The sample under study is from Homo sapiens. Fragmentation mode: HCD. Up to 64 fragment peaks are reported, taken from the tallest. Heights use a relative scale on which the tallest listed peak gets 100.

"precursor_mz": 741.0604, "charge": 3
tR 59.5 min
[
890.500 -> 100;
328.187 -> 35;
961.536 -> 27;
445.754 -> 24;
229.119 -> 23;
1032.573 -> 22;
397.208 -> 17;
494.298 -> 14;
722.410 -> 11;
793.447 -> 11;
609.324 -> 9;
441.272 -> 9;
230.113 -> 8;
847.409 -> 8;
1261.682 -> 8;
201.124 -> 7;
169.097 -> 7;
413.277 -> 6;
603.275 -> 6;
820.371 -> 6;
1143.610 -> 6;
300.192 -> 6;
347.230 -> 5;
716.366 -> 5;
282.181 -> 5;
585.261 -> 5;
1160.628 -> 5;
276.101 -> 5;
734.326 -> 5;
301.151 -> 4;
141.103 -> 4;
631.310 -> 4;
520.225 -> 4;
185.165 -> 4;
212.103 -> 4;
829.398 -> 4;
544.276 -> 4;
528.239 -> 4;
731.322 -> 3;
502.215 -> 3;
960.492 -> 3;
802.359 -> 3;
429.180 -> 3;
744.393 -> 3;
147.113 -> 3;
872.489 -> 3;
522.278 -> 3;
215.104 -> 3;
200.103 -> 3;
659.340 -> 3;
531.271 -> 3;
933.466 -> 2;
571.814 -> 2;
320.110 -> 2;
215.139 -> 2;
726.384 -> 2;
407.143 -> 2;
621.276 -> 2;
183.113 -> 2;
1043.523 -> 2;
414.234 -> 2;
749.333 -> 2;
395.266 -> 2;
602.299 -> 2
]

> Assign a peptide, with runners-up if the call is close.
#1 IDVISMGMLTQAAPALDFSLK, 0.99

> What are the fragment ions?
[(890.500, "y8"), (328.187, "b3"), (961.536, "y9"), (445.754, "y8++"), (229.119, "b2"), (1032.573, "y10"), (397.208, "int PALD"), (494.298, "y4"), (722.410, "y6"), (793.447, "y7"), (609.324, "y5"), (441.272, "b4"), (230.113, "int TQ"), (847.409, "b8"), (1261.682, "y12"), (201.124, "a2"), (169.097, "int AP"), (413.277, "a4"), (1143.610, "y11-NH3"), (300.192, "a3"), (347.230, "y3"), (716.366, "b7"), (282.181, "int PAL"), (1160.628, "y11"), (276.101, "int SMG"), (301.151, "int TQA"), (141.103, "int AP-CO"), (631.310, "int PALDFS"), (212.103, "int TQ-H2O"), (829.398, "b8-H2O"), (544.276, "int PALDF"), (960.492, "b9"), (147.113, "y1"), (872.489, "y8-H2O"), (215.104, "int DV"), (200.103, "int QA"), (659.340, "b6"), (571.814, "y11-H2O++"), (320.110, "int MGM"), (215.139, "int LT"), (407.143, "int SMGM"), (1043.523, "b10-H2O"), (414.234, "int LTQA")]

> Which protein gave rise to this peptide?
Nicotinate-nucleotide pyrophosphorylase [carboxylating] (QPRT, Q15274), residues 264 to 284.

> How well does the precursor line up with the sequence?
Against the calculated m/z of 741.0584, the error is +2.7 ppm.

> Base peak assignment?
The m/z 890.500 peak is y8, meaning the last 8 residues (PALDFSLK), charge 1+.

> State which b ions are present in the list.
b2, b3, b4, b6, b7, b8 and b9.